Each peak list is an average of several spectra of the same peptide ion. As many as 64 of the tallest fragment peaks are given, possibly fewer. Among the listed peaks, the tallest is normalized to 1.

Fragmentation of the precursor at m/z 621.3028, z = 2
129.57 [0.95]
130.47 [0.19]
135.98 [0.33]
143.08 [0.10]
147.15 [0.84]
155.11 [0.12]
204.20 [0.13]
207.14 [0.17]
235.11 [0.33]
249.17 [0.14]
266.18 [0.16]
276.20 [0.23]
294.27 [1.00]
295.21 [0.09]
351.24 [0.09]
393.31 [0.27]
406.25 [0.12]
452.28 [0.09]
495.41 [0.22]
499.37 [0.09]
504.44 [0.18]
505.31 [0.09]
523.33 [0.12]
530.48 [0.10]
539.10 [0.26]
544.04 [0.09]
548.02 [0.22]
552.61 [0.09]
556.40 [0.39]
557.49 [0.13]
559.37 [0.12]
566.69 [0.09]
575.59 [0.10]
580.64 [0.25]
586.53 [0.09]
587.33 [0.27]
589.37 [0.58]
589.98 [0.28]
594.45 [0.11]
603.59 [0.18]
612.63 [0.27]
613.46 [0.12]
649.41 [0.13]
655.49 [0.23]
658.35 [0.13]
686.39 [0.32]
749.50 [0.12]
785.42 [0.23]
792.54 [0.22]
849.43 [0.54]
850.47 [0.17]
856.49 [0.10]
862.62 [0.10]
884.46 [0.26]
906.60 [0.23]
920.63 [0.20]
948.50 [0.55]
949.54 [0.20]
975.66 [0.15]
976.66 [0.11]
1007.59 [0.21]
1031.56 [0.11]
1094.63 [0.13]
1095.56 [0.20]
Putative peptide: M(ox)STNHVYVFK
Est. probability: 0.99
Modified residues: oxidation on M1 | Formula: C56H84N14O16S | Calculated mass: 1240.5910 Da | Bond coverage: 9 of 9 | Stretches of unproven order: none
Annotated peaks: 135.98 Y immonium | 147.15 y1 | 207.14 a2 | 235.11 b2 | 276.20 y2-H2O | 294.27 y2 | 393.31 y3 | 504.44 y8++ | 548.02 y9++ | 556.40 y4 | 557.49 y4 isotope | 587.33 b5 | 612.63 parent-H2O++ | 655.49 y5 | 658.35 a6 | 686.39 b6 | 792.54 y6 | 849.43 b7 | 850.47 b7 isotope | 906.60 y7 | 948.50 b8 | 949.54 b8 isotope | 1007.59 y8 | 1094.63 y9 | 1095.56 b9

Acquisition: Taxonomy: Zea mays. Acquired with HCD fragmentation. Expect fragment mass errors of up to 0.5 m/z.